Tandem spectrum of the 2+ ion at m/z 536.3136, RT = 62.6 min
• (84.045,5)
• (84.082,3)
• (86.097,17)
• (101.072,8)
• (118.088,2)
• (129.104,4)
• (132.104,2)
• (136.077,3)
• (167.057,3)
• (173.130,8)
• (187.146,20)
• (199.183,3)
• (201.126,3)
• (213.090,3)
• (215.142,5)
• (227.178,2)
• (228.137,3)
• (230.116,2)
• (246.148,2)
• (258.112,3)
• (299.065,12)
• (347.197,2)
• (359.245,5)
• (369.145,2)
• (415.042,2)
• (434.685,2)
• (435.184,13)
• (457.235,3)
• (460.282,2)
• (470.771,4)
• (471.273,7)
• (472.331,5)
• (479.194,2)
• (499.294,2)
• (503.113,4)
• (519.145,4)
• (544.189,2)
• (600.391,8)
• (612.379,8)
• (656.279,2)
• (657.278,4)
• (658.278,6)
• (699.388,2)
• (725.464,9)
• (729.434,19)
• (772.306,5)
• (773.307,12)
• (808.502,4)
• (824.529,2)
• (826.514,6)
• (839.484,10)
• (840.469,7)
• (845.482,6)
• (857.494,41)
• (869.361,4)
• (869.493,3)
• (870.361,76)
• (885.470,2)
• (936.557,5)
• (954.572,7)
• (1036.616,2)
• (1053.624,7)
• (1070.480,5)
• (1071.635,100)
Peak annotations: 84.05 immonium E-H2O, 86.10 immonium L/I, 101.07 immonium Q, 132.10 y1, 187.15 a2, 215.14 b2, 359.25 y3, 470.77 b8 2+, 472.33 y4, 600.39 y5, 729.43 y6, 839.48 y7-H2O, 840.47 y7-NH3, 857.49 y7, 869.49 b7, 1071.64 precursor
Putative peptide: TLQEQLRAL - 99%
PTMs: none; Formula: C46H82N14O15; Calculated mass: 1070.6084 Da; Intensity explained: 49%; Bonds covered: 7 of 8; Protein's organism: Homo sapiens; Neutral mass: 1070.613 Da
Looks chimeric with: KIQEILTQV, charge 2, m/z 536.32; its peaks: 118.09 y1, 246.15 y2, 347.20 y3, 460.28 y4, 499.29 b4, 612.38 b5, 725.46 b6, 826.51 b7, 954.57 b8

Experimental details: Sample organism: Homo sapiens. Sample details: run type: fraction series; strain: SK-N-MC expressing HLA-A*02:01; material: cells; health: Ewing sarcoma; treatment: untreated; extract: HLA class I peptides (bb7.2 immunoprecipitation); fraction: 2. The peptides were not produced by a protease digestion step. The peptides were measured on Orbitrap Fusion.